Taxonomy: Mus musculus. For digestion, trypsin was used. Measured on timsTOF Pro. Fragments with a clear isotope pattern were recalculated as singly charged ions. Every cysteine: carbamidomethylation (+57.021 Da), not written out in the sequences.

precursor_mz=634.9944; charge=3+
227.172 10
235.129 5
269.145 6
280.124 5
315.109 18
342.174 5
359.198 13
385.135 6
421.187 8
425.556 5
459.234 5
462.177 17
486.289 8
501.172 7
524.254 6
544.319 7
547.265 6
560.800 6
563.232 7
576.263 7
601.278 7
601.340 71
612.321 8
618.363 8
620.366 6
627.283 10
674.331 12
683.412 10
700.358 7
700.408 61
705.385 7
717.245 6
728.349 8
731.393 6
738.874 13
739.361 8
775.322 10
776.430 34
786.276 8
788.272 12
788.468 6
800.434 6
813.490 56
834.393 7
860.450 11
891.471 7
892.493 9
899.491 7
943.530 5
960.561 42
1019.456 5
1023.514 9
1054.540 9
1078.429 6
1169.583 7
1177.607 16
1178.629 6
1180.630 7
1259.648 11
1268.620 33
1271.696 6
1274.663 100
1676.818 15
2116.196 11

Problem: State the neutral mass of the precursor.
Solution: Applying (m/z − 1.00728) × 3 yields 1901.961 Da.

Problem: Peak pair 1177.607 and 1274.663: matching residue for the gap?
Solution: The step is 97.056; proline (P) has residue mass 97.053 and matches it.

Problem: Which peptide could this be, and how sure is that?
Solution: ILEASDPGCFLVGGKPSR
ID confidence: very high

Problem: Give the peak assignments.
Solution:
| m/z | ion |
|---|---|
| 1274.663 | y(12) |
| 601.340 | y(6) |
| 700.408 | y(7) |
| 813.490 | y(8) |
| 960.561 | y(9) |
| 315.109 | int PGC |
| 462.177 | int PGCF |
| 1177.607 | y(11) |
| 1676.818 | y(16) |
| 359.198 | y(3) |
| 738.874 | y(14)²⁺ |
| 674.331 | int PGCFLV |
| 227.172 | b(2) |
| 421.187 | int CFL |
| 544.319 | y(5) |
| 560.800 | y(10)²⁺ |
| 943.530 | y(9)-NH3 |
| 342.174 | y(3)-NH3 |

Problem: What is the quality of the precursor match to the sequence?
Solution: Taking 634.9963 as the calculated m/z, the error equals -2.9 ppm.

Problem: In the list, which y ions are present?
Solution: y3, y5, y6, y7, y8, y9, y10, y11, y12, y14 and y16.

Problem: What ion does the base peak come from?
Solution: m/z: 1274.663 | Ion: y(12) | Description: the last 12 residues (PGCFLVGGKPSR), charge 1+

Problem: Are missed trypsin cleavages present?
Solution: None present.